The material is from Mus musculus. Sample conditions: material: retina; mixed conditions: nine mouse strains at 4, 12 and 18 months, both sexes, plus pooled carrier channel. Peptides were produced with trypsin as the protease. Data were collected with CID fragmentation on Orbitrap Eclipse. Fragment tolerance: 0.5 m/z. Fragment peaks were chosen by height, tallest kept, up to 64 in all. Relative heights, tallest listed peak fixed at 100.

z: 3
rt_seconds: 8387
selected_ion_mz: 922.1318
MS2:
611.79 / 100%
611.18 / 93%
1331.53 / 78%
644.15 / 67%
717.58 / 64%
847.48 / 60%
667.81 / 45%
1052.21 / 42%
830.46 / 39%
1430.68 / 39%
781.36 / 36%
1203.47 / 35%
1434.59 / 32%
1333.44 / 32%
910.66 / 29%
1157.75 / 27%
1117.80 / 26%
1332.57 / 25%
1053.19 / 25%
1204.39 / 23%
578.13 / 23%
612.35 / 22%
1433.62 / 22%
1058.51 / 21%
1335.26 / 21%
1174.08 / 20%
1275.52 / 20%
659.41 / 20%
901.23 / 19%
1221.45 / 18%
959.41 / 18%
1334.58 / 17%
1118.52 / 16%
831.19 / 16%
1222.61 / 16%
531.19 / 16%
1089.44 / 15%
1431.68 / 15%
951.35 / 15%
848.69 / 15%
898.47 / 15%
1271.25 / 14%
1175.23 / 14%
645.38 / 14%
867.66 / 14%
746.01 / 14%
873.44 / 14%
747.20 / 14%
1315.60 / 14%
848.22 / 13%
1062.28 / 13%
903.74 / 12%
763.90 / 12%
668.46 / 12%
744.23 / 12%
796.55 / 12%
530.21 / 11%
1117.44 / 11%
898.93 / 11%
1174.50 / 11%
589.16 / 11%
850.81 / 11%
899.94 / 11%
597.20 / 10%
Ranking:
#1 (tmtpro)-C(cam)LPGDPNYLVGANC(cam)VSVLIDHF - very high
PTMs: a TMTpro tag on the N-terminus, carbamidomethylation on C1 and carbamidomethylation on C14
Chemical formula: C117[13C]7H191N29[15N]2O36S2
Precursor mass error: +1.8 ppm
Intensity explained: 41%
Taxon: Mus musculus
Observed mass: 2763.374 Da
Order taken from the database: C1-L2, P3-D5, P6-N7, C14-V15, S16-V17, D20-F22
Peak labels: 531.19: y4+; 578.13: b2+; 644.15: y5+; 746.01: b11++; 781.36: b12++; 830.46: y7+; 847.48: b5+; 1052.21: b17-H2O++; 1058.51: b7+; 1089.44: y9+; 1117.80: b18++; 1174.08: b19++; 1203.47: y10+; 1204.39: y10+ iso1; 1221.45: b8+; 1222.61: b8+ iso1; 1331.53: y12+; 1332.57: y12+ iso1; 1430.68: y13+; 1431.68: y13+ iso1; 1433.62: b10+